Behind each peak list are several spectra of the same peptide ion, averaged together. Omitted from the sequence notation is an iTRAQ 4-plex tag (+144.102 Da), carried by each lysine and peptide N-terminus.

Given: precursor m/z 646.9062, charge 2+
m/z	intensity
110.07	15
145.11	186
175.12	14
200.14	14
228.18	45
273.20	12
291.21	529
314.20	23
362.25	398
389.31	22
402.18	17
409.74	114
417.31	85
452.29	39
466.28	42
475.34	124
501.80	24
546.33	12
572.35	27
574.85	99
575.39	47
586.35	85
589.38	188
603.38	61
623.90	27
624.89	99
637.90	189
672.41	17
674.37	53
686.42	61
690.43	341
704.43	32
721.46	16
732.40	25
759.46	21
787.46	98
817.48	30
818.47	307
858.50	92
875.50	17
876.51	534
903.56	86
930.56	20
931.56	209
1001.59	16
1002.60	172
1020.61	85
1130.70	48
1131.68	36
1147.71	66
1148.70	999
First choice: KWTNIAK
Match confidence: very high
Monoisotopic mass: 1291.7978 Da; Intensity explained: 66%; Protein: Adenosylhomocysteinase (PFE1050w, P50250); Position in protein: 186-192; Order not fixed by the main ion series: none
Annotated peaks: tag ion 145.11, y1-H2O 273.20, y1 291.21, y2 362.25, a1 389.31, internal WTN 402.18, b4^2 409.74, b1 417.31, b5^2 466.28, y3 475.34, b6^2 501.80, y4-NH3 572.35, a2 575.39, y4 589.38, b2 603.38, p-H2O^2 637.90, y5-H2O 672.41, b3-H2O 686.42, y5 690.43, b3 704.43, b4 818.47, y6-H2O 858.50, y6 876.51, a5 903.56, b5 931.56, b6 1002.60

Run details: Sample organism: Plasmodium falciparum. Spectra were acquired by HCD fragmentation.